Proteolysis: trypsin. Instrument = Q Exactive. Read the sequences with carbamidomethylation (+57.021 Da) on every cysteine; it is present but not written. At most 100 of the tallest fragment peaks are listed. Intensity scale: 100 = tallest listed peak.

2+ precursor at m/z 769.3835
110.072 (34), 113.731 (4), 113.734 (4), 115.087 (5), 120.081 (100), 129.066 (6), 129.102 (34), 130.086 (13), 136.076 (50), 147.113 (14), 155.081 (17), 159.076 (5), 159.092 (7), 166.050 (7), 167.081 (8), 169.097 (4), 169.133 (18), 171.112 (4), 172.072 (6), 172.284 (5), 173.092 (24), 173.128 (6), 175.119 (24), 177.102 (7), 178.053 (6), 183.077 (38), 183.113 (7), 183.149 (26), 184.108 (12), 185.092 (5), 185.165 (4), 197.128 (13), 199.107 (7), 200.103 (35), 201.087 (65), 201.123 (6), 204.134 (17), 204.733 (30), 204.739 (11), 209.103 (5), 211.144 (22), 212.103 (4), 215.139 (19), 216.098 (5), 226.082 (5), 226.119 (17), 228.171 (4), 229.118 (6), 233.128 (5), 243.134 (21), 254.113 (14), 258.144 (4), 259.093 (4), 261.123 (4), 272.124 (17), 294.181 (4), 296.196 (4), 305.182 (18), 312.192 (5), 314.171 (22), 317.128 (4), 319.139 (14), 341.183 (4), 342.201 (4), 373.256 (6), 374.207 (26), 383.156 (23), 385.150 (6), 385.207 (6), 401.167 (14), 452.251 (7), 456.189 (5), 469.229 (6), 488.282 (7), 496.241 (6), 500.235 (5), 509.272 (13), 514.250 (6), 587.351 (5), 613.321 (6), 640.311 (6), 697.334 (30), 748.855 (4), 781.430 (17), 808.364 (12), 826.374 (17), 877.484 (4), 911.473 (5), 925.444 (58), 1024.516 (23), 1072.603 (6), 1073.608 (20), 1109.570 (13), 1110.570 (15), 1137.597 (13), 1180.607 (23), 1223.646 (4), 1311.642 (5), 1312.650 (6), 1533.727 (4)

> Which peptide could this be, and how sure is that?
EAAELVVEGMGFTGK (prob. 99%)

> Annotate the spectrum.
120.081 [immonium F]; 129.102 [y1-H2O]; 130.086 [y1-NH3]; 147.113 [y1]; 159.076 [internal-TG]; 173.092 [a2]; 183.077 [b2-H2O]; 201.087 [b2]; 201.123 [internal-VE-CO]; 204.134 [y2]; 215.139 [internal-EL-CO]; 229.118 [internal-VE]; 243.134 [internal-EL]; 254.113 [b3-H2O]; 272.124 [b3]; 305.182 [y3]; 314.171 [internal-AEL]; 342.201 [internal-ELV]; 383.156 [b4-H2O]; 385.207 [internal-AAEL]; 401.167 [b4]; 452.251 [y4]; 496.241 [b5-H2O]; 509.272 [y5]; 514.250 [b5]; 613.321 [b6]; 640.311 [y6]; 697.334 [y7]; 808.364 [y8-H2O]; 826.374 [y8]; 925.444 [y9]; 1024.516 [y10]; 1137.597 [y11]
Probably mixed in: AQNGFTPLYMAAQEGHVDVVR, charge 3, m/z 768.38; its peaks: 175.119 [y1]; 200.103 [b2]; 373.256 [y3]; 488.282 [y4]; 587.351 [y5]; 781.430 [y7]; 1109.570 [y10]; 1180.607 [y11]; 1311.642 [y12]